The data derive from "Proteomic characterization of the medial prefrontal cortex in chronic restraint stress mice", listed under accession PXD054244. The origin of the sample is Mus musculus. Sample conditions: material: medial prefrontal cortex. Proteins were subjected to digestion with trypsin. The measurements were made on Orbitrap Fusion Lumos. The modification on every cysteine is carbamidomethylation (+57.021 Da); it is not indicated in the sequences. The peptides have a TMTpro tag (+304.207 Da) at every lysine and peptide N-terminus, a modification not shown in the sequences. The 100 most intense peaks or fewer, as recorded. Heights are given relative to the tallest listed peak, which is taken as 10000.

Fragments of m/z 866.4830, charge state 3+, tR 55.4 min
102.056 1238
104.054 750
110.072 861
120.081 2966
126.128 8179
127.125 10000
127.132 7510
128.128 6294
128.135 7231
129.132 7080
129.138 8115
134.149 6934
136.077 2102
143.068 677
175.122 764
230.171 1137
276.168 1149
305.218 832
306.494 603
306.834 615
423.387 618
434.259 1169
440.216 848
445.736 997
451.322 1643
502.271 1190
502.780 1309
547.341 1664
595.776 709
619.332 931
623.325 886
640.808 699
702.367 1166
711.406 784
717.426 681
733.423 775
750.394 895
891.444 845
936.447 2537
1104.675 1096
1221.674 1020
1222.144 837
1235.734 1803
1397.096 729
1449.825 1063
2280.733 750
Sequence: EANMEGIVTIMGLKPETR
Probability: 99%
Mods: only the fixed ones
Formula: C100[13C]14H195N25[15N]4O34S2
Monoisotopic mass: 2596.4214 Da
Share of listed intensity explained: 75%
Protein's organism: Mus musculus
Observed mass: 2596.427 Da
Order not shown by the fragments: A2-N3, E5-G6, I7-V8, T9-I10, G12-K14, P15-E16
Peak identities: 102.06 is imm(E), 104.05 is imm(M), 126.13 is reporter, 127.13 is reporter, 127.13 is reporter, 128.13 is reporter, 128.14 is reporter, 129.13 is reporter, 129.14 is reporter, 134.15 is reporter, 175.12 is y1, 276.17 is y2, 305.22 is intact tag, 434.26 is b1, 502.27 is y4, 619.33 is b3, 750.39 is b4, 936.45 is b6, 1104.68 is y7, 1235.73 is y8, 1449.83 is y10